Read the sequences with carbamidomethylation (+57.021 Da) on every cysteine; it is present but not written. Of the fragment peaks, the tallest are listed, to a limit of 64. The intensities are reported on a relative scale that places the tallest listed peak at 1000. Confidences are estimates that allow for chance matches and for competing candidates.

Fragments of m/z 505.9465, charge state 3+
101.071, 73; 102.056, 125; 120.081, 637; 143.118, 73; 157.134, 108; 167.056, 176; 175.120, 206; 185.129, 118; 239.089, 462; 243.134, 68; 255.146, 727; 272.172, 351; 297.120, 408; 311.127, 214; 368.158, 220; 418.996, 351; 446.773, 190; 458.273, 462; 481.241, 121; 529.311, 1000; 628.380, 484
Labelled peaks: {"175.120": "y1", "272.172": "y2", "458.273": "y4", "529.311": "y5", "628.380": "y6", "255.146": "y2-NH3", "297.120": "b3-H2O", "368.158": "b4-H2O", "481.241": "b5-H2O", "102.056": "a1", "157.134": "int(AL-CO)", "185.129": "int(AL)", "243.134": "int(LE)", "101.071": "imm(Q)", "120.081": "imm(F)"}
Likeliest peptide: EGQALEFLVASVPR
Estimated confidence: 0.90
Other possibilities: none found
Molecular formula: C68H110N18O21 | Mass error: +5.5 ppm | Bonds covered: 5 of 13 | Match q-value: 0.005 | Source protein: Laminin subunit beta 2 (LAMB2, F7BK38) | Protein positions: 642-655 | Observed mass: 1514.818 Da

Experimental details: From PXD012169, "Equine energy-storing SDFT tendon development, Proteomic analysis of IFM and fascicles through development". The sample material stems from Equus caballus. Experimental condition: material: superficial digital flexor tendon interfascicular matrix; time: 1-2 years. Digestion of the proteins employed trypsin. Acquisition instrument: Q Exactive.